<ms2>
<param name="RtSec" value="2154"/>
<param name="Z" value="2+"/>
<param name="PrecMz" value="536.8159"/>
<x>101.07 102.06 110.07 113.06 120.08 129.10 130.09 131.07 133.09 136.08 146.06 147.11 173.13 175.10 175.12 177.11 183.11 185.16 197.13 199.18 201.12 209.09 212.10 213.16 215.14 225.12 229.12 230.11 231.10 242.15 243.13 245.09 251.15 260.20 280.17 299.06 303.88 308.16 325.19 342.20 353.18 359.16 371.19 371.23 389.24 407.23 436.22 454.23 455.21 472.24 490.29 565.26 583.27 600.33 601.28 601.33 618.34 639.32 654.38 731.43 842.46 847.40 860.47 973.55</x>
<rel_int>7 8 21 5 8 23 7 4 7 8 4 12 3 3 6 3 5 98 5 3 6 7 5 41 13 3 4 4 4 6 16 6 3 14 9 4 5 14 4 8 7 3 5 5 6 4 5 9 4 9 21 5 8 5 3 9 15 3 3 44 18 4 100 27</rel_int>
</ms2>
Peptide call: VLELQTELK, firm, 99%
Molecular formula: C48H85N11O16; Matched intensity: 73%; Bond coverage: 8 of 8; Source protein: Protein bicaudal D homolog 2 (BICD2, Q8TD16); Species: Homo sapiens; Order taken from the database: none
Assigned peaks: 101.07 = imm Q; 102.06 = imm E; 129.10 = y1-H2O; 130.09 = y1-NH3; 147.11 = y1; 185.16 = a2; 212.10 = QT-H2O internal; 213.16 = b2; 215.14 = LE-CO internal; 225.12 = LE-H2O internal; 230.11 = QT internal; 231.10 = TE internal; 242.15 = LQ internal; 243.13 = LE internal; 260.20 = y2; 342.20 = b3; 353.18 = ELQ-H2O internal; 359.16 = QTE internal; 371.19 = ELQ internal; 371.23 = y3-H2O; 389.24 = y3; 472.24 = ELQT internal; 490.29 = y4; 600.33 = y5-H2O; 618.34 = y5; 731.43 = y6; 842.46 = y7-H2O; 860.47 = y7; 973.55 = y8

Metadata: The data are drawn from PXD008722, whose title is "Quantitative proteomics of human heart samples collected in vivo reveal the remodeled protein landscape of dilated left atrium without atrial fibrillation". Sample origin: Homo sapiens. The peptides result from digestion with trypsin. MS/MS on Q Exactive, fragmentation by HCD.